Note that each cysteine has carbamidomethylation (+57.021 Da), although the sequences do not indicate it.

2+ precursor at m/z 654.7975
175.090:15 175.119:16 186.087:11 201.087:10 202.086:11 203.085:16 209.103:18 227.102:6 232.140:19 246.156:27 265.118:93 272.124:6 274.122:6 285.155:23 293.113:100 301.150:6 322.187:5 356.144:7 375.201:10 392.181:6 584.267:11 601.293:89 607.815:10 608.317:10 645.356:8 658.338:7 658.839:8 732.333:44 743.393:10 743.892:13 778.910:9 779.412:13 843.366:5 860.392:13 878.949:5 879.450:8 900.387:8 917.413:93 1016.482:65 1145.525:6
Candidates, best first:
  YEVGQMPEEAR (confident)
Mods: none
Molecular formula: C55H85N15O20S
Theoretical neutral mass: 1307.5816 Da
Mass error: -0.9 ppm
Share of listed intensity explained: 77%
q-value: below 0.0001
Source protein: Glucose-6-phosphate 1-dehydrogenase (zwf-2, Q5LP19)
Species: Ruegeria pomeroyi
Peak assignments:
y1 175.119
y2 246.156
y3 375.201
y5 601.293
y5 2+ 301.150
y6 732.333
y7 860.392
y8 917.413
y9 1016.482
y10 1145.525
b2 293.113
b3 392.181
y5-NH3 584.267
y7-NH3 843.366
y8-NH3 900.387
a2 265.118
internal-GQ 186.087
internal-EA 201.087
internal-PE 227.102
internal-VGQ 285.155
internal-PEE 356.144

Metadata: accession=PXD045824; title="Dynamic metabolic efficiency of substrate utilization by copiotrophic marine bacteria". The study covers Alteromonas macleodii and Ruegeria pomeroyi DSS-3. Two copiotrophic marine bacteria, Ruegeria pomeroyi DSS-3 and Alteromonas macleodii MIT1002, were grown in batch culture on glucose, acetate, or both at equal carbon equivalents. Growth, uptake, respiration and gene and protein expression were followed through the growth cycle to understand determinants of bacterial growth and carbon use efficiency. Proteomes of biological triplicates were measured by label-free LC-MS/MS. Sample details: strain: DSS-3; material: cells; medium: glucose + acetate. Proteolytic enzyme: trypsin. Measured on Orbitrap Fusion.